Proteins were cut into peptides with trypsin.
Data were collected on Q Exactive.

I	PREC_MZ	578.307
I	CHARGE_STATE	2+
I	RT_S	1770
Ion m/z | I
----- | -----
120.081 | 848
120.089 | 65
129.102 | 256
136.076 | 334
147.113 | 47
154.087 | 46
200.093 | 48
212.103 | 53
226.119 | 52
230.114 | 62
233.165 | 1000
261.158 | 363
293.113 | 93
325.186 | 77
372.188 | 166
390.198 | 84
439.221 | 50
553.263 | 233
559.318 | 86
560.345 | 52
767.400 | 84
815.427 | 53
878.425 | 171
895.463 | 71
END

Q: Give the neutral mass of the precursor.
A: Evaluating 2 × (m/z − 1.00728) gives 1154.599 Da.

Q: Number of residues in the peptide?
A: Peptide length = 9 residues.

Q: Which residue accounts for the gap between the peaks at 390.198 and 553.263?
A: A residue mass of 163.063, that of tyrosine (Y), matches the observed gap of 163.065.

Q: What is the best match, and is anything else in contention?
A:
1. FIQTLYENK 99%

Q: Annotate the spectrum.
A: 120.081 imm(F), 129.102 y1-H2O, 136.076 imm(Y), 147.113 y1, 212.103 internal QT-H2O, 230.114 internal QT, 233.165 a2, 261.158 b2, 293.113 internal YE, 372.188 b3-NH3, 390.198 y3, 439.221 y7-H2O^2, 553.263 y4, 767.400 y6, 878.425 b7-NH3, 895.463 b7

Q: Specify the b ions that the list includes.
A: b2 and b7.

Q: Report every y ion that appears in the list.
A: y1, y3, y4 and y6.

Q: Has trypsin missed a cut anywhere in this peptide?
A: No missed cleavages.